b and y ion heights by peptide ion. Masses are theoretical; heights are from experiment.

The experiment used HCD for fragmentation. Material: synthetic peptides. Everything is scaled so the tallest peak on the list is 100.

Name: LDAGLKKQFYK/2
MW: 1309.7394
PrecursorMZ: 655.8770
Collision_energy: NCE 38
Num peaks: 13
147.113 100 y1
229.118 73 b2
310.176 40 y2
357.177 31 b4
457.245 22 y3
506.303 15 y8++
541.821 21 y9++
585.303 25 y4
713.398 48 y5
841.493 27 y6
954.577 14 y7
1011.599 12 y8
1082.636 17 y9

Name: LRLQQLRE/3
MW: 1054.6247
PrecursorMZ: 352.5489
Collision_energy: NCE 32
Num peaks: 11
135.600 2 b2++
148.060 4 y1
256.171 7 b4++
270.192 100 b2
304.162 53 y2
383.277 15 b3
417.246 73 y3
471.778 15 y7++
511.335 29 b4
545.304 36 y4
673.363 5 y5

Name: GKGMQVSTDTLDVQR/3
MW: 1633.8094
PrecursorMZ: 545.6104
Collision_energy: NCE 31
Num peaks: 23
175.119 10 y1
186.124 7 b2
251.626 2 b5++
301.160 1 b6++
303.178 12 y2
315.682 4 y5++
344.676 3 b7++
366.206 2 y6++
374.186 3 b4
402.246 32 y3
502.244 12 b5
503.237 9 b10++
517.273 100 y4
601.313 19 b6
630.357 34 y5
688.345 7 b7
731.405 23 y6
789.392 3 b8
846.432 19 y7
904.419 10 b9
947.479 11 y8
1005.467 11 b10
1034.511 6 y9

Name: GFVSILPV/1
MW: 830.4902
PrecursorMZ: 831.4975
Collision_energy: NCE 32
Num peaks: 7
205.097 36 b2
215.139 100 y2
304.166 42 b3
328.223 31 y3
391.198 53 b4
504.282 40 b5
617.366 11 b6

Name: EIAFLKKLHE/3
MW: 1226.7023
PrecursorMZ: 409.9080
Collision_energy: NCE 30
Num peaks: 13
148.060 12 y1
285.119 19 y2
327.700 6 y5++
384.242 39 y6++
398.203 9 y3
457.777 43 y7++
493.295 100 y8++
526.298 16 y4
540.832 2 b9++
549.837 5 y9++
654.393 27 y5
767.477 20 y6
914.546 2 y7